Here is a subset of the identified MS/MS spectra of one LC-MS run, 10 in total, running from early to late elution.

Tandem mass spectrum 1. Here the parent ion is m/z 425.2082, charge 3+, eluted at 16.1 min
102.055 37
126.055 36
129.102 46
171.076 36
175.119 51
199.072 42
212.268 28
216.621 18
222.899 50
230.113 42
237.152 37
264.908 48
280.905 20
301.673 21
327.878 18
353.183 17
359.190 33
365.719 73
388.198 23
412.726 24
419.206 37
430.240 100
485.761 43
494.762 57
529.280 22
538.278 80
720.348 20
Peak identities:
102.055  Imm-E
171.076  a_2
175.119  y_1
199.072  b_2
237.152  y_4^2+
301.673  y_5^2+
359.190  y_9^3+
365.719  y_6^2+
388.198  y_10^3+
419.206  prec-H2O^3+
430.240  y_7^2+
485.761  y_8-H2O^2+
494.762  y_8^2+
538.278  y_9^2+
Rank 1: [-17.0265]-QSSEEKEAARR (prob. 99%)
PTMs: cyclisation to pyroglutamate on the N-terminus | Cleavages seen: 8 of 10 | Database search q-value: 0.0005 | Order taken from the database: A8-R10

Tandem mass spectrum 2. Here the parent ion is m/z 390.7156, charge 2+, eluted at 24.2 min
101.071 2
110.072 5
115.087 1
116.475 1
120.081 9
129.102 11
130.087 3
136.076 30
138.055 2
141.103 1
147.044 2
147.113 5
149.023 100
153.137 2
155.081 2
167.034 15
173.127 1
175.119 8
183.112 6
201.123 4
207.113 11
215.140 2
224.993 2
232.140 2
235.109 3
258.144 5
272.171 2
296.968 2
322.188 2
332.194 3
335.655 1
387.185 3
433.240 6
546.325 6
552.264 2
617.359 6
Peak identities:
101.071  Imm-Q
129.102  y_1-H2O
130.087  y_1-NH3
136.076  Imm-Y
147.113  y_1
207.113  a_2
235.109  b_2
258.144  y_2-NH3
332.194  y_3
433.240  y_4
546.325  y_5
617.359  y_6
Rank 1: YALTGQK (prob. 98%)
PTMs: none | Cleavages seen: 5 of 6 | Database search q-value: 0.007 | Order taken from the database: G5-Q6

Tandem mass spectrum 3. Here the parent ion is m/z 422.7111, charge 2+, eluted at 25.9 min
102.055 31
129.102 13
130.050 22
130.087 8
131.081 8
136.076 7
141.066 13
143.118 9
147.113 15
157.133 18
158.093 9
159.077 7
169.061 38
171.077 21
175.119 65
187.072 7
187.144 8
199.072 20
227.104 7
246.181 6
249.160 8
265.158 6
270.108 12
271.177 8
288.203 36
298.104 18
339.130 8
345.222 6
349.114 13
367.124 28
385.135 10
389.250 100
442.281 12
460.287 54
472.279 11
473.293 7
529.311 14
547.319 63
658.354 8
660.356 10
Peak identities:
102.055  Imm-E
131.081  int. SA-CO
141.066  a_2
158.093  y_1-NH3
159.077  int. SA
169.061  b_2
175.119  y_1
187.072  int. GE
265.158  y_5-H2O^2+
270.108  a_3
271.177  y_2-NH3
288.203  y_2
298.104  b_3
367.124  b_4-H2O
385.135  b_4
389.250  y_3
442.281  y_4-H2O
460.287  y_4
529.311  y_5-H2O
547.319  y_5
658.354  y_6-H2O
Rank 1: [-17.0265]-QGESATLR (prob. 99%)
PTMs: cyclisation to pyroglutamate on the N-terminus | Cleavages seen: 6 of 7 | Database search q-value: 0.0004 | Order taken from the database: Q1-G2

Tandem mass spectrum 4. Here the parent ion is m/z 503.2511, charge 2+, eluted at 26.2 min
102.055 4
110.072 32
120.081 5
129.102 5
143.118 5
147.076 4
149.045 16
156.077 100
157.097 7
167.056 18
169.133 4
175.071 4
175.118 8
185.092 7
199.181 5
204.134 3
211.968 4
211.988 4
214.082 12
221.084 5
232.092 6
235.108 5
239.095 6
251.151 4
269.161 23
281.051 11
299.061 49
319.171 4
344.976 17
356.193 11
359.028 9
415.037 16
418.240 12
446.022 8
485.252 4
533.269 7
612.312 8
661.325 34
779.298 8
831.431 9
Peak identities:
147.076  a_2
175.071  b_2
175.118  y_1
214.082  b_3-H2O
232.092  b_3
319.171  y_3
418.240  y_4
533.269  y_5
661.325  y_7
831.431  y_9
Rank 1: SSGLGADVGSR (prob. 99%)
PTMs: none | Cleavages seen: 7 of 10 | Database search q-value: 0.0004 | Order taken from the database: G5-A6, G9-S10

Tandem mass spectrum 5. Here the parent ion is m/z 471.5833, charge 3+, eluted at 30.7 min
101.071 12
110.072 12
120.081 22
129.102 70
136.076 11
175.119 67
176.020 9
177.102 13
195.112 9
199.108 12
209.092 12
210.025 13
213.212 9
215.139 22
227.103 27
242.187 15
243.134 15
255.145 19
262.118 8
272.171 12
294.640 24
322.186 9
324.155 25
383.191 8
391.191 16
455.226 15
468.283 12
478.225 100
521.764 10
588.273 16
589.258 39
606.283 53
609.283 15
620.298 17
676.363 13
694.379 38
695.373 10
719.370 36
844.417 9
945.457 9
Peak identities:
101.071  Imm-Q
175.119  y_1
195.112  int. PP
199.108  int. EP-CO
209.092  int. EP-H2O
215.139  int. EL-CO
227.103  int. EP
242.187  b_2
243.134  int. EL
294.640  y_5-H2O^2+
324.155  int. EPP
391.191  y_3
468.283  b_4
478.225  y_4
521.764  y_9^2+
588.273  y_5-H2O
589.258  y_5-NH3
606.283  y_5
676.363  b_6-H2O
694.379  b_6
719.370  y_6
945.457  y_8
Rank 1: LKEPPELQSSER (prob. 99%)
PTMs: none | Cleavages seen: 8 of 11 | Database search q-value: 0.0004 | Order taken from the database: L1-K2, P5-E6, S10-E11

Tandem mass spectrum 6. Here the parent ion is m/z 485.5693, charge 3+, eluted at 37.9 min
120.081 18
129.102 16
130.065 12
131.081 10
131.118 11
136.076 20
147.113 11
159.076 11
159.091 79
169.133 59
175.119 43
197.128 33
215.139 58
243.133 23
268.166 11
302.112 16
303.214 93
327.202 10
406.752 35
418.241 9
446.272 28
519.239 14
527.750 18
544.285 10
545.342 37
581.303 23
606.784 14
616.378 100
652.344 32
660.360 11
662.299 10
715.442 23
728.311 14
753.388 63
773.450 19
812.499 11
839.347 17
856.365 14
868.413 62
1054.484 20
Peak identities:
136.076  Imm-Y
159.091  Imm-W
175.119  y_1
215.139  a_2
243.133  b_2
302.112  int. WD
303.214  y_2
418.241  y_3
519.239  y_8-NH3^2+
527.750  y_8^2+
581.303  y_4
606.784  y_10^2+
652.344  y_5
662.299  y_11-H2O^2+
753.388  y_6
868.413  y_7
1054.484  y_8
Rank 1: IEGTWDTAYDKR (prob. 99%)
PTMs: none | Cleavages seen: 9 of 11 | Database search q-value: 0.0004 | Order taken from the database: I1-E2, G3-T4
Likely interfering peptide: TGPVAVASLR, 2+, precursor 485.79. Ions: b_2 159.076, y_4 446.272, y_5 545.342, y_6 616.378, y_7 715.442, y_8 812.499

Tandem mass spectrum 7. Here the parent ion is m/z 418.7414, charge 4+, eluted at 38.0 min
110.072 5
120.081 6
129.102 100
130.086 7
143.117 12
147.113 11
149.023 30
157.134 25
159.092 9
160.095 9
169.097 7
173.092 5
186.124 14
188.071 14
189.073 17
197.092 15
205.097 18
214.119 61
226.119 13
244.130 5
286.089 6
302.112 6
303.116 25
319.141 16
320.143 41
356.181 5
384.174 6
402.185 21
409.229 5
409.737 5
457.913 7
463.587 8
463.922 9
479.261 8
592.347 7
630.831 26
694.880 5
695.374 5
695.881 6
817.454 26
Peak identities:
120.081  Imm-F
129.102  y_1-H2O
130.086  y_1-NH3
143.117  a_2
147.113  y_1
409.229  y_7^2+
463.587  y_12^3+
463.922  y_12^3+ iso1
479.261  y_4
592.347  y_5
630.831  y_11^2+
694.880  y_12^2+
817.454  y_7
Rank 1: VALKAEDKPQLFNAK (prob. 90%)
PTMs: none | Cleavages seen: 6 of 14 | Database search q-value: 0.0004 | Order taken from the database: V1-L3, A5-K8, P9-Q10, F12-A14

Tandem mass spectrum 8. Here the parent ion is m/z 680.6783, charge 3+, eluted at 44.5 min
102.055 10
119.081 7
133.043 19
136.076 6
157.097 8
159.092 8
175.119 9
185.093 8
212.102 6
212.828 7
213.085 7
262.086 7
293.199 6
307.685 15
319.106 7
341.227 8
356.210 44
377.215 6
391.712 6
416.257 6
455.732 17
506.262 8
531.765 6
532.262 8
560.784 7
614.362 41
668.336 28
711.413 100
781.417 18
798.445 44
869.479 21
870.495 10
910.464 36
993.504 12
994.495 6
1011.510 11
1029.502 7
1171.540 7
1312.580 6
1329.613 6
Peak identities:
102.055  Imm-E
133.043  Imm-C(cam)
157.097  int. SP-CO
175.119  y_1
185.093  int. SP
213.085  int. PD
262.086  int. TC[+57.0215]
307.685  y_6^2+
319.106  int. C[+57.0215]AS
341.227  b_3
356.210  y_7^2+
416.257  y_4
455.732  b_8^2+
506.262  b_9^2+
614.362  y_6
668.336  b_6
711.413  y_7
781.417  b_7
798.445  y_8
869.479  y_9
910.464  b_8
993.504  b_9-H2O
994.495  b_9-NH3
1011.510  b_9
1029.502  y_10
1171.540  b_10
1312.580  b_12-NH3
1329.613  b_12
Rank 1: LARPDDLETC[+57.0215]ASPPTLAGR (prob. 99%)
PTMs: carbamidomethylation on C10 | Cleavages seen: 11 of 18 | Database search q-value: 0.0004 | Order taken from the database: L1-R3, P4-D6, P14-T15, L16-G18

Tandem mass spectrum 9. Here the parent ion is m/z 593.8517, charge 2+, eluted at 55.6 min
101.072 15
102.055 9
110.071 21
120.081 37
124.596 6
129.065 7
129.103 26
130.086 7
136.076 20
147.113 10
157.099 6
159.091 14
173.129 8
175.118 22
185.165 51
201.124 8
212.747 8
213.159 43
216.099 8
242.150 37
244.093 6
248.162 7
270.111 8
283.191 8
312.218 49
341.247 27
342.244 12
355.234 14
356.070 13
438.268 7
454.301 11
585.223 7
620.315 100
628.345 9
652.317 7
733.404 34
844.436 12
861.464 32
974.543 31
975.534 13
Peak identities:
101.072  Imm-Q
136.076  Imm-Y
175.118  y_1
185.165  a_2
213.159  b_2
242.150  int. IQ
355.234  int. IIQ
454.301  b_4
620.315  y_6
733.404  y_7
844.436  y_8-NH3
861.464  y_8
974.543  y_9
Rank 1: VIIQLPAYGGR (prob. 99%)
PTMs: none | Cleavages seen: 5 of 10 | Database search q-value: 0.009 | Order taken from the database: V1-I2, P6-G10

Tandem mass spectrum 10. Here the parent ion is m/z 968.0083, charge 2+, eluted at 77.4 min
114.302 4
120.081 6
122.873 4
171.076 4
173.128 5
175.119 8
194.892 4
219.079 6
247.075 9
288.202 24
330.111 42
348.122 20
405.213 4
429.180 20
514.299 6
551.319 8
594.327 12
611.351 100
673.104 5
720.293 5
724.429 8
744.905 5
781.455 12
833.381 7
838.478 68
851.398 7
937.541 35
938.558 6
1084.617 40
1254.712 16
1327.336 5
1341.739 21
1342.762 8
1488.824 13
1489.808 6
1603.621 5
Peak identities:
120.081  Imm-F
175.119  y_1
219.079  a_2
247.075  b_2
288.202  y_2
330.111  b_3-H2O
348.122  b_3
405.213  int. FSGL
429.180  b_4-H2O
514.299  y_4
594.327  y_5-NH3
611.351  y_5
720.293  b_7-H2O
724.429  y_6
744.905  y_14^2+
781.455  y_7
833.381  b_8-H2O
838.478  y_8
851.398  b_8
937.541  y_9
1084.617  y_10
1254.712  y_12
1341.739  y_13
1488.824  y_14
Rank 1: DMTVFSGLFVGGLPPELR (prob. 99%)
PTMs: none | Cleavages seen: 14 of 17 | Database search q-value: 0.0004 | Order taken from the database: D1-M2, G7-L8, P15-E16

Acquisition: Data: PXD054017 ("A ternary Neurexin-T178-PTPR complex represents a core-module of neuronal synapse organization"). The study's record names Mus musculus and Rattus norvegicus. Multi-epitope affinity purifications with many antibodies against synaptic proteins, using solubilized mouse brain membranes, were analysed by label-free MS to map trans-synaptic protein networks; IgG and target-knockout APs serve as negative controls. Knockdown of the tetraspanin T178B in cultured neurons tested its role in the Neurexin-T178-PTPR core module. Proteins were proteolysed with trypsin.